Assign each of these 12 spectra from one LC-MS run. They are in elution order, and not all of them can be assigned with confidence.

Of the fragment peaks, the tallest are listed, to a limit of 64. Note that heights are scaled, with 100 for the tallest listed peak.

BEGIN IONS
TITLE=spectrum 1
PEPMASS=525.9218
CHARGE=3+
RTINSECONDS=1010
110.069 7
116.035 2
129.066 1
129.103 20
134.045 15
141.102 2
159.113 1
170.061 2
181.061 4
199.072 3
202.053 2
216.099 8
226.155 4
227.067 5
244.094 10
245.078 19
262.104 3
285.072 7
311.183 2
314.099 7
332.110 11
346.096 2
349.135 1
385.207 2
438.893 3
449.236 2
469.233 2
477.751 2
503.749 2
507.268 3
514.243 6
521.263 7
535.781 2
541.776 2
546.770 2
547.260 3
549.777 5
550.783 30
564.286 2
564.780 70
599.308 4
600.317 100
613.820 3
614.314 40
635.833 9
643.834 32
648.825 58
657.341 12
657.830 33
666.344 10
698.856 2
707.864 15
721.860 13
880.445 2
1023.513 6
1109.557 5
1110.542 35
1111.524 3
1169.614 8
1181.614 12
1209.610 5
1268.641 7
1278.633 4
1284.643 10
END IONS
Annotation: 134.045 y1, 262.104 y2, 349.135 y3, 311.183 b3, 385.207 b7(2+), 449.236 b8(2+), 477.751 b9(2+), 521.263 b10(2+), 564.780 b11(2+), 614.314 b12(2+), 657.830 b13(2+), 721.860 b14(2+), 116.035 y1-H2O, 244.094 y2-H2O, 245.078 y2-NH3, 332.110 y3-NH3, 880.445 b8-NH3, 469.233 b9-NH3(2+), 1023.513 b10-H2O, 1110.542 b11-H2O, 1111.524 b11-NH3, 1209.610 b12-H2O, 648.825 b13-H2O(2+), 216.099 int(SQ)
Candidates, best first:
* GPRTSRNQGSSVSQD | 99%

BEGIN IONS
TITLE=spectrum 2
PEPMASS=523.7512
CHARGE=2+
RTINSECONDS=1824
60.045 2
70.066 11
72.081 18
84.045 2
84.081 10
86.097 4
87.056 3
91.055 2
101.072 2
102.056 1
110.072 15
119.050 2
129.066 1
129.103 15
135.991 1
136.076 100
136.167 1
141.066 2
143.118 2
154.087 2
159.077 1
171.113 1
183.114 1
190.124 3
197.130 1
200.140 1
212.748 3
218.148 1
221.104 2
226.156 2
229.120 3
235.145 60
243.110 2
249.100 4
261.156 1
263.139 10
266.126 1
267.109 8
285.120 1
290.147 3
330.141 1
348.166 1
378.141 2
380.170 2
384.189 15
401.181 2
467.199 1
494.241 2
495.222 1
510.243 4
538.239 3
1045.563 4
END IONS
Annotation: none
Candidates, best first: none found

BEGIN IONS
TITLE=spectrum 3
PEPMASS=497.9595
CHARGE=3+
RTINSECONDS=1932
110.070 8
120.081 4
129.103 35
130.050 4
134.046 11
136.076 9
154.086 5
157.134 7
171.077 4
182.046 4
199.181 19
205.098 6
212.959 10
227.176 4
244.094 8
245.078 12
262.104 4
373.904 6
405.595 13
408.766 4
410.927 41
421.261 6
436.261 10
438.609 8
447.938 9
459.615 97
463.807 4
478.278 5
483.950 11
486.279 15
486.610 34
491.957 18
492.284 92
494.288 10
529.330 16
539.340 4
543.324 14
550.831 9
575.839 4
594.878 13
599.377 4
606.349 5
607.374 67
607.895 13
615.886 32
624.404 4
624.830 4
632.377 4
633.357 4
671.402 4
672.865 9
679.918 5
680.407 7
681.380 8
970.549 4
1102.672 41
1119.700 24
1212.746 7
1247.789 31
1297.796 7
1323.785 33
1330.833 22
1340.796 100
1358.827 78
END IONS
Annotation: 134.046 y1, 262.104 y2, 633.357 y9(2+), 227.176 b2, 1102.672 b8, 615.886 b9(2+), 1358.827 b10, 679.918 b10(2+), 244.094 y2-H2O, 245.078 y2-NH3, 681.380 y10-NH3(2+), 421.261 b6-NH3(2+), 543.324 b8-NH3(2+), 1212.746 b9-H2O, 607.374 b9-NH3(2+), 671.402 b10-NH3(2+), 199.181 a2, 1330.833 a10, 491.957 precursor-H2O(3+), 492.284 precursor-NH3(3+), 529.330 int(RLMK), 632.377 int(YRRR), 136.076 Y immonium
Candidates, best first:
* LIYRRRLMKQD | 75%

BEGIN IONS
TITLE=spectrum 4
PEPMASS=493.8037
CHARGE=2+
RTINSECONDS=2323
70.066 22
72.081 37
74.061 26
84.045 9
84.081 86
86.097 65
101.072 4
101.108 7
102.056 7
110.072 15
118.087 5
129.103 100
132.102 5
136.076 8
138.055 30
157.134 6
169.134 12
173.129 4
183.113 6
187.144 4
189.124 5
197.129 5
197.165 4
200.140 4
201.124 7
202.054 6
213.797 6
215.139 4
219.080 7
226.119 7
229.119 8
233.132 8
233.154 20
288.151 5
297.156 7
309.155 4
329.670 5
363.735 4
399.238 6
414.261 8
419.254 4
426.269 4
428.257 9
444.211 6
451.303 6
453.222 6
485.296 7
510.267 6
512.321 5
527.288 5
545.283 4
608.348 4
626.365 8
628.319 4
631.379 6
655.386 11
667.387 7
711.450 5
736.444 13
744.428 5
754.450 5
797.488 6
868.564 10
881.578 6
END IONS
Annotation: 132.102 y1, 233.154 y2, 631.379 y6, 527.288 b5, 655.386 b6, 754.450 b7, 428.257 b8(2+), 215.139 y2-H2O, 363.735 y7-H2O(2+), 226.119 b2-NH3, 510.267 b5-NH3, 736.444 b7-H2O, 419.254 b8-H2O(2+), 101.108 a1, 485.296 precursor-NH3(2+), 399.238 int(GNKV), 72.081 V immonium, 74.061 T immonium, 84.081 K-NH3 immonium, 86.097 L/I immonium
Candidates, best first:
* KNIGNKVTL | 85%

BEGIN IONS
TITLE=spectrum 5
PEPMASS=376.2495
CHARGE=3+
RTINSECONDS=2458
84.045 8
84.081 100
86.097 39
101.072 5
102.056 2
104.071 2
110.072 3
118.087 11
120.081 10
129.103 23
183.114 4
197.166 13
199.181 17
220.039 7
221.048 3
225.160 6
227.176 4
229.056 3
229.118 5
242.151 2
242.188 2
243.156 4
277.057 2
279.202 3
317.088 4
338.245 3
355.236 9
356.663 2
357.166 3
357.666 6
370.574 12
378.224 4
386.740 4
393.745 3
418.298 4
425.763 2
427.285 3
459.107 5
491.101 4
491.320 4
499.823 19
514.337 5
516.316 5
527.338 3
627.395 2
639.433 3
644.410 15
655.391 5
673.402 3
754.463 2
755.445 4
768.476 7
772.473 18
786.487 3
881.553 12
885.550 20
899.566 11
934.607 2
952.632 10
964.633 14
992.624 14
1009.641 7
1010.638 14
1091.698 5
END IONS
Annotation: 118.087 y1, 516.316 y4, 644.410 y5, 772.473 y6, 386.740 y6(2+), 885.550 y7, 499.823 y8(2+), 242.188 b2, 1009.641 b8, 229.118 y2-H2O, 627.395 y5-NH3, 754.463 y6-H2O, 755.445 y6-NH3, 378.224 y6-NH3(2+), 225.160 b2-NH3, 338.245 b3-NH3, 992.624 b8-NH3, 370.574 precursor-NH3(3+), 355.236 int(LLQ), 84.045 E-H2O immonium, 84.081 K-NH3 immonium, 86.097 L/I immonium, 101.072 Q immonium, 102.056 E immonium
Candidates, best first:
* KLLQKRIEV | 99%

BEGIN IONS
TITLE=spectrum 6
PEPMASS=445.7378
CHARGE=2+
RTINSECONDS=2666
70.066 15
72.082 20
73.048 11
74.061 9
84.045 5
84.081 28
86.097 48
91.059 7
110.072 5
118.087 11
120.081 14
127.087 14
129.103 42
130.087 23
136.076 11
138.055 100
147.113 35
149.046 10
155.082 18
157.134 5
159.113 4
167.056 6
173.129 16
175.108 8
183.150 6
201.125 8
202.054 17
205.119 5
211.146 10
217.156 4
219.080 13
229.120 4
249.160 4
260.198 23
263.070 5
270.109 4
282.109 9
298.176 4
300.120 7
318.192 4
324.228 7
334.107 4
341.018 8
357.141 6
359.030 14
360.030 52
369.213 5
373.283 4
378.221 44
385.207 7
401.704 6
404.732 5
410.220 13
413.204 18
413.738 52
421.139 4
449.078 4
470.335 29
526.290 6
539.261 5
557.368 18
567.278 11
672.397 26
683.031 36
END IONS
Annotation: 147.113 y1, 260.198 y2, 373.283 y3, 470.335 y4, 557.368 y5, 672.397 y6, 410.220 y7(2+), 219.080 b2, 334.107 b3, 421.139 b4, 129.103 y1-H2O, 130.087 y1-NH3, 378.221 y7-CH4SO(2+), 401.704 y7-NH3(2+), 155.082 b2-CH4SO, 270.109 b3-CH4SO, 357.141 b4-CH4SO, 567.278 b6-CH4SO, 413.738 precursor-CH4SO(2+), 282.109 int(DSP-H2O), 298.176 int(SPL), 300.120 int(DSP), 324.228 int(PLL), 413.204 int(DSPL), 70.066 P immonium, 84.081 K-NH3 immonium, 86.097 L/I immonium
Candidates, best first:
* AM[Oxidation]DSPLLK | 99%

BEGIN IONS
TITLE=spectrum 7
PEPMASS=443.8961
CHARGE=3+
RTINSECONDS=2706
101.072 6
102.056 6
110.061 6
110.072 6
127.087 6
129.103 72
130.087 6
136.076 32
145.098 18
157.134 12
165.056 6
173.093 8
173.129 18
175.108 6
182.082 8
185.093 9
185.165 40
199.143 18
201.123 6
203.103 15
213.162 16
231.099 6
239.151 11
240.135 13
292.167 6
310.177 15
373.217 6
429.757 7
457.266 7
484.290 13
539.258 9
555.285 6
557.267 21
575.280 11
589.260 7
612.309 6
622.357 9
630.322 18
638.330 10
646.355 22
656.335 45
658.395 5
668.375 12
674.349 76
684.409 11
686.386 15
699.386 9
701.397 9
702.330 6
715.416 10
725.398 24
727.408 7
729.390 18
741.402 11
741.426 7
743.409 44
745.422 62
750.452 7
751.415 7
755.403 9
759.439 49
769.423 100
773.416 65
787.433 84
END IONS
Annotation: none
Candidates, best first: unassigned

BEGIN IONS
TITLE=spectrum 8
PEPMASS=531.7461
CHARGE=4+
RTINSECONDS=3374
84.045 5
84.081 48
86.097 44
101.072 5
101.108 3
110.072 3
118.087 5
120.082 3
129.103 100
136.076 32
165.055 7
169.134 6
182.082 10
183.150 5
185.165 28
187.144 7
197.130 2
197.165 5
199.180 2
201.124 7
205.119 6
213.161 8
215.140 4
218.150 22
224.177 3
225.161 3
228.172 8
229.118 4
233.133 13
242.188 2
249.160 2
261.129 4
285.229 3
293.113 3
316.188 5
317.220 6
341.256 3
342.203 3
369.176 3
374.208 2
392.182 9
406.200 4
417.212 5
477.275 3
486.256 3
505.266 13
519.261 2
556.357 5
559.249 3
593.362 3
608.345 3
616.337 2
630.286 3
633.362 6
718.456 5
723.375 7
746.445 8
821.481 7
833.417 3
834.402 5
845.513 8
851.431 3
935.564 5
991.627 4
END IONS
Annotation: none
Candidates, best first: unassigned
A peptide near this m/z would explain some peaks: KLVEYIVKA [z=2] - 218.150 y2, 242.188 b2, 317.220 y3, 341.256 b3, 593.362 y5, 633.362 b5, 746.445 b6, 821.481 y7, 845.513 b7

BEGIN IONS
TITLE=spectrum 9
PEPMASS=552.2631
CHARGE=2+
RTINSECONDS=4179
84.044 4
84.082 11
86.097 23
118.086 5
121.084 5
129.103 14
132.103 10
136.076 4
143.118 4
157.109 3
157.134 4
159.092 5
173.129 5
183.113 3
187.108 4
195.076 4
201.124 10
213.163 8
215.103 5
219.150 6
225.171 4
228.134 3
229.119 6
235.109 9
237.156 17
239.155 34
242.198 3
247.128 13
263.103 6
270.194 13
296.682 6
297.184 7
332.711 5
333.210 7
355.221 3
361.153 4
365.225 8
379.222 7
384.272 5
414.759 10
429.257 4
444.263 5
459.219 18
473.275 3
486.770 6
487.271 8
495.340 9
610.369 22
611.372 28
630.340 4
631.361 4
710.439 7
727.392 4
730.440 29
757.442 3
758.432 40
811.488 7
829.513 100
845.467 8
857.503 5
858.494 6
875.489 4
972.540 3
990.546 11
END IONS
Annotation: none
Candidates, best first: unassigned

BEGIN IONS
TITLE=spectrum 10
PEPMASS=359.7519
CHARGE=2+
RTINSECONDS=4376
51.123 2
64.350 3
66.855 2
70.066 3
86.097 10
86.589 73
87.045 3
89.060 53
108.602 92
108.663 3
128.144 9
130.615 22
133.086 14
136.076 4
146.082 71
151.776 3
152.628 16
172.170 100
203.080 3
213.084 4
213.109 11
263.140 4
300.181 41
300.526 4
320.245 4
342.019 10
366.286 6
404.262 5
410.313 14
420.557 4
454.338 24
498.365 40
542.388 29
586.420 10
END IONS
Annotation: none
Candidates, best first: no reliable match

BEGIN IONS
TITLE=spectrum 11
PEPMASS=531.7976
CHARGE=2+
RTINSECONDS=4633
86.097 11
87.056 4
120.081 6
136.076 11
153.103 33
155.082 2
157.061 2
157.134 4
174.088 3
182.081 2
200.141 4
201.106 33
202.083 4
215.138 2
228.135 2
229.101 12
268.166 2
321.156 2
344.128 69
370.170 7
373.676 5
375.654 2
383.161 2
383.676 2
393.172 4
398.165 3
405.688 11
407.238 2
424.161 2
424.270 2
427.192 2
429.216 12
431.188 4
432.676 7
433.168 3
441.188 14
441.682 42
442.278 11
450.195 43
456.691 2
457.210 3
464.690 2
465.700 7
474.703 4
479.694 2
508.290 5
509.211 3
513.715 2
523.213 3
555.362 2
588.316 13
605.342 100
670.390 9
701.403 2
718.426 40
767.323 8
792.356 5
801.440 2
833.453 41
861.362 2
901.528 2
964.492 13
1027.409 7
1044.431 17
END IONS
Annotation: none
Candidates, best first: not identified

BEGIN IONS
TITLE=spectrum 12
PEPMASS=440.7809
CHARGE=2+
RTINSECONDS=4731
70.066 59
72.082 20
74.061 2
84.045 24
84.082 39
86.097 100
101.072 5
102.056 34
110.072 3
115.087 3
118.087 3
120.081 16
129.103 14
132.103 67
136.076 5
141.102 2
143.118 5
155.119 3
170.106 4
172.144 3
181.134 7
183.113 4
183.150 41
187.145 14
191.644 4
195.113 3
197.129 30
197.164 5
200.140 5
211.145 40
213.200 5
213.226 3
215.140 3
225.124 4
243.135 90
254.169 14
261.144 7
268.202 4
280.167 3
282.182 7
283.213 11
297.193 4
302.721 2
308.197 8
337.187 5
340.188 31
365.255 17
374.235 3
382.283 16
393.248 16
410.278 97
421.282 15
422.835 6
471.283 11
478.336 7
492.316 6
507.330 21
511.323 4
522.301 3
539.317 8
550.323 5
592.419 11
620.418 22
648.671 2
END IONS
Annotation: 132.103 y1, 261.144 y2, 374.235 y3, 471.283 y4, 200.140 b2, 297.193 b3, 410.278 b4, 507.330 b5, 254.169 b5(2+), 620.418 b6, 243.135 y2-H2O, 183.113 b2-NH3, 280.167 b3-NH3, 393.248 b4-NH3, 197.129 b4-NH3(2+), 172.144 a2, 382.283 a4, 592.419 a6, 183.150 int(PI-CO), 211.145 int(PI), 282.182 int(API), 308.197 int(PIP), 340.188 int(PIE), 421.282 int(PIPI), 550.323 int(PIPIE), 70.066 P immonium, 84.045 E-H2O immonium, 84.082 K-NH3 immonium, 86.097 L/I immonium, 102.056 E immonium
Candidates, best first:
* KAPIPIEL | 95%

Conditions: Taxonomy: Homo sapiens. Sample conditions: extract: MHC class I immunoprecipitated peptides. Digestion enzyme: none used. The instrument used was orbitrap.